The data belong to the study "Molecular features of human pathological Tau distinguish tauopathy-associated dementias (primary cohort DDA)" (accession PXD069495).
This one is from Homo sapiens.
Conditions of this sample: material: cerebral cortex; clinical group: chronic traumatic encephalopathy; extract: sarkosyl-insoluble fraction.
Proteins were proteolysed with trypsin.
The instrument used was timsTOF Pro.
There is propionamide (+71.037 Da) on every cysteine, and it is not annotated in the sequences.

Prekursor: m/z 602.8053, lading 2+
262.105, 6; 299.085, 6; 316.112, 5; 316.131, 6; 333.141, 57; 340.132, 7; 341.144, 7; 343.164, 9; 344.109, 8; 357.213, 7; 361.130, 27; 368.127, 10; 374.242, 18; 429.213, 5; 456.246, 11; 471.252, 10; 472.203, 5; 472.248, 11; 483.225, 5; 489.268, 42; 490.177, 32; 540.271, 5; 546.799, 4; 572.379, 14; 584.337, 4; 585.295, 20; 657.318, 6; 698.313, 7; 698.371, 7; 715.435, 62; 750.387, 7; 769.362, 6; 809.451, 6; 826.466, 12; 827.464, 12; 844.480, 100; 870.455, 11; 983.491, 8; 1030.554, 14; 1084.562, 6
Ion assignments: y3 +NIK (374.242); y4 +D (489.268); y6 +II (715.435); y7 +E (844.480); y8 +W (1030.554); b2 +CW (361.130); b3 +E (490.177); y3-NH3 (357.213); y4-H2O (471.252); y5-H2O (584.337); y7-H2O (826.466); a2 (333.141); WE internal (316.131); IDN internal (343.164); WEI internal (429.213); IIDN internal (456.246); y7-H2O 13C (827.464)
Peptide call: CWEIIDNIK
Assignment confidence: 99%
PTMs: only the fixed ones | Calculated monoisotopic mass: 1203.5958 Da | Explained intensity: 71% | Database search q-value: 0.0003 | Precursor neutral mass: 1203.596 Da | Order not shown by the fragments: N7-K9